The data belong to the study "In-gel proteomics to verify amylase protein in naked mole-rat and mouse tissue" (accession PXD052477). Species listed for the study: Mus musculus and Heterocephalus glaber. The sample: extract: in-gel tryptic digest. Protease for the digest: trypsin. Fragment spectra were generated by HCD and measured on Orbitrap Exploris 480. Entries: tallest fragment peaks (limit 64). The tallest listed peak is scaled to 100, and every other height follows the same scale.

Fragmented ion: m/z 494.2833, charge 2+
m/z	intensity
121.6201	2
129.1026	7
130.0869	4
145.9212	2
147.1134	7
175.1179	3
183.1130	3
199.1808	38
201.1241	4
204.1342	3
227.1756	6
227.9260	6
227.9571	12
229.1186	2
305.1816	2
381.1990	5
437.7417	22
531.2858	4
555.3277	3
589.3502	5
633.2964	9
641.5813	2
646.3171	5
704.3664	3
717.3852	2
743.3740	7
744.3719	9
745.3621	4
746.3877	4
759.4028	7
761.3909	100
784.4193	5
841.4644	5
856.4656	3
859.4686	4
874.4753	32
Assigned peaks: y1 = 147.1134, y2 = 204.1342, y3 = 305.1816, y5 = 589.3502, y6 = 704.3664, y7 = 761.3909, y7++ = 381.1990, y8 = 874.4753, y8++ = 437.7417, b2 = 227.1756, b5 = 555.3277, b8 = 841.4644, y1-H2O = 129.1026, y1-NH3 = 130.0869, y7-H2O = 743.3740, y7-NH3 = 744.3719, y8-H2O = 856.4656, a2 = 199.1808
Sequences that fit:
1) IIGDRQTGK	99%
Mods: none | Molecular formula: C41H74N14O14 | Precursor mass error: +1.2 ppm | Explained intensity: 77% | Bonds covered: 8 of 8 | Cleavage: one end was not made by the enzyme | Residues the ladder does not order: none